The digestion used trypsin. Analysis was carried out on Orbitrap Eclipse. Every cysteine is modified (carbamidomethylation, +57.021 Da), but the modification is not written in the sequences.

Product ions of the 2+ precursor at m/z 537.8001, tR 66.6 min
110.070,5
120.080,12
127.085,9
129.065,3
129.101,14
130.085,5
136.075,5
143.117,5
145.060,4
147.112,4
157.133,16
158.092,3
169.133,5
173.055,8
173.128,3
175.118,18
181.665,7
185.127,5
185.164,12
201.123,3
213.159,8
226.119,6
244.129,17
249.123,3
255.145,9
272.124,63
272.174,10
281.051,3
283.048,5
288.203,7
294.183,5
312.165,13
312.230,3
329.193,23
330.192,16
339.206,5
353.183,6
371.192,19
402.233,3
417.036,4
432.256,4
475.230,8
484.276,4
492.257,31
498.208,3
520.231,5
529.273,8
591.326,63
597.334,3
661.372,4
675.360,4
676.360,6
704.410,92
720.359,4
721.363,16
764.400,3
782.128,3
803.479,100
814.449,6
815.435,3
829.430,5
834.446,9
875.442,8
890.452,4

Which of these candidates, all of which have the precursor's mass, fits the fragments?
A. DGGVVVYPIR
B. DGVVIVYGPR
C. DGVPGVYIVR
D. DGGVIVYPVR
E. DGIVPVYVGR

B, DGVVIVYGPR.

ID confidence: 0.99
Peak identities: 136.075 Y immonium, 145.060 a2, 158.092 y1-NH3, 173.055 b2, 175.118 y1, 185.164 internal VI-CO, 213.159 internal VI, 244.129 a3, 255.145 y2-NH3, 272.124 b3, 272.174 y2, 312.165 y3-NH3, 312.230 internal VVI, 329.193 y3, 353.183 b4-H2O, 371.192 b4, 475.230 y4-NH3, 484.276 b5, 492.257 y4, 591.326 y5, 704.410 y6, 803.479 y7